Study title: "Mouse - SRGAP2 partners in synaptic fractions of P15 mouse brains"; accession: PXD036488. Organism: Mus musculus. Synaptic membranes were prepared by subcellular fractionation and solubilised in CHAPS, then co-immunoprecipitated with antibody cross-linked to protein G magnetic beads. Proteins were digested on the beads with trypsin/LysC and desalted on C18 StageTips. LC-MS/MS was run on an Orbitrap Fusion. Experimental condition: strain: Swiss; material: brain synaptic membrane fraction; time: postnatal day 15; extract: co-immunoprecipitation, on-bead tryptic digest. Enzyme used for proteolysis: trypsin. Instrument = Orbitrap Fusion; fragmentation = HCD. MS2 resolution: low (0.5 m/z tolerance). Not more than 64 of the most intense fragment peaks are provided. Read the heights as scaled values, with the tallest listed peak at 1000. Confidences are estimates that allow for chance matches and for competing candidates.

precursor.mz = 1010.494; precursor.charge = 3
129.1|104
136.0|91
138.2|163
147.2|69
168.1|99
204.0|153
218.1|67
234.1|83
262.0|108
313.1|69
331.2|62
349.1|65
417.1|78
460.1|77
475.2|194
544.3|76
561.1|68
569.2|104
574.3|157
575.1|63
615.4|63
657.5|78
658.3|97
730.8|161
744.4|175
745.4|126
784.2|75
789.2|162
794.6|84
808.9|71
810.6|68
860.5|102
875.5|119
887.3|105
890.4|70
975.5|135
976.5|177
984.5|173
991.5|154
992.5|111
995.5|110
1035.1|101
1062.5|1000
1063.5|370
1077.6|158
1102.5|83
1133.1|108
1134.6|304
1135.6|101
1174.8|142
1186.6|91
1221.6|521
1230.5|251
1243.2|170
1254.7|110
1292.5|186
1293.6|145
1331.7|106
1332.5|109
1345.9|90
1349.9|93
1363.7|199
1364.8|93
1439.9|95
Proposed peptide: NFSVGRQTTAPATM(+15.99)STAASGTTMGLVEQAK
How sure: near certain
Modifications: oxidation on M14 | Formula: C125H209N37O46S2 | Theoretical neutral mass: 3028.4594 Da | Share of listed intensity explained: 62% | Bonds covered: 19 of 29 | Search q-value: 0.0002 | From protein: Calcium/calmodulin-dependent protein kinase type II subunit beta (Camk2b, P28652) | Location: 313-342 | Species: Mus musculus | Precursor neutral mass: 3028.460 Da | Residues whose order the peaks leave open: N1-F2, V4-T8, P11-A12, M14-T16, G24-L25, E27-Q28
Assigned peaks:
129.1|104 <y1-H2O>
136.0|91 <unknown>
138.2|163 <unknown>
147.2|69 <y1>
168.1|99 <unknown>
204.0|153 <unknown>
218.1|67 <y2>
234.1|83 <a2>
262.0|108 <b2>
313.1|69 <unknown>
331.2|62 <unknown>
349.1|65 <b3>
417.1|78 <unknown>
460.1|77 <unknown>
475.2|194 <y4>
544.3|76 <unknown>
561.1|68 <unknown>
569.2|104 <unknown>
574.3|157 <y5>
575.1|63 <y5 13C>
615.4|63 <unknown>
657.5|78 <unknown>
658.3|97 <unknown>
730.8|161 <unknown>
744.4|175 <y7>
745.4|126 <unknown>
784.2|75 <unknown>
789.2|162 <unknown>
794.6|84 <unknown>
808.9|71 <unknown>
810.6|68 <unknown>
860.5|102 <b17-H2O 2+>
875.5|119 <y8>
887.3|105 <unknown>
890.4|70 <b8>
975.5|135 <y20-H2O 2+>
976.5|177 <y9>
984.5|173 <y20 2+>
991.5|154 <b9>
992.5|111 <b9 13C>
995.5|110 <unknown>
1035.1|101 <unknown>
1062.5|1000 <b10>
1063.5|370 <b10 13C>
1077.6|158 <y10>
1102.5|83 <unknown>
1133.1|108 <unknown>
1134.6|304 <y11>
1135.6|101 <y11 13C>
1174.8|142 <unknown>
1186.6|91 <unknown>
1221.6|521 <y12>
1230.5|251 <b12>
1243.2|170 <unknown>
1254.7|110 <unknown>
1292.5|186 <y13>
1293.6|145 <y13 13C>
1331.7|106 <b13>
1332.5|109 <unknown>
1345.9|90 <unknown>
1349.9|93 <unknown>
1363.7|199 <y14>
1364.8|93 <y14 13C>
1439.9|95 <unknown>